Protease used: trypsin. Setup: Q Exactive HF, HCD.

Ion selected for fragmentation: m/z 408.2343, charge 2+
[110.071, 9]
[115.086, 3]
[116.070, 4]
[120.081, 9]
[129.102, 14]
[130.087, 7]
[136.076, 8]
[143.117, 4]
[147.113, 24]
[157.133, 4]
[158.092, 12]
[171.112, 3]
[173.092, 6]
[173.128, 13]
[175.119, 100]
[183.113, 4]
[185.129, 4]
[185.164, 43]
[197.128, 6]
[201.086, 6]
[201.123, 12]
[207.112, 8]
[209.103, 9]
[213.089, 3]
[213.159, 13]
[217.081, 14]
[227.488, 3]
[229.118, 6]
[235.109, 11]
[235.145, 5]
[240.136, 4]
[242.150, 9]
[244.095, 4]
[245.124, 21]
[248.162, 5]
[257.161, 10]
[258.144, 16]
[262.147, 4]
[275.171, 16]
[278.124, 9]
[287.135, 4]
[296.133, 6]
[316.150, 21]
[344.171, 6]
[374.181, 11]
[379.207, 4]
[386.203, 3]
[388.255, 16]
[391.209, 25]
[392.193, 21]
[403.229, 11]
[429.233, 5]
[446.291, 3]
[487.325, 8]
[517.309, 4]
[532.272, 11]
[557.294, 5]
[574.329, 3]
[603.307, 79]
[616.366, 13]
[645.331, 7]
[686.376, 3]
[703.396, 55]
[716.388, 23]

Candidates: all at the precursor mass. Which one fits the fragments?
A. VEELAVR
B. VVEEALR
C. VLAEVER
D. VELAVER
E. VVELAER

Answer: C
Matching the b and y ions to the spectrum gives 3 for A, 2 for B, 6 for C, 4 for D and 2 for E.

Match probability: 98%
Matched peaks: y1-NH3+ at 158.092 | y1+ at 175.119 | a2+ at 185.164 | b2+ at 213.159 | y2-NH3+ at 287.135 | y3-NH3+ at 386.203 | y3+ at 403.229 | y4+ at 532.272 | y5+ at 603.307 | y6+ at 716.388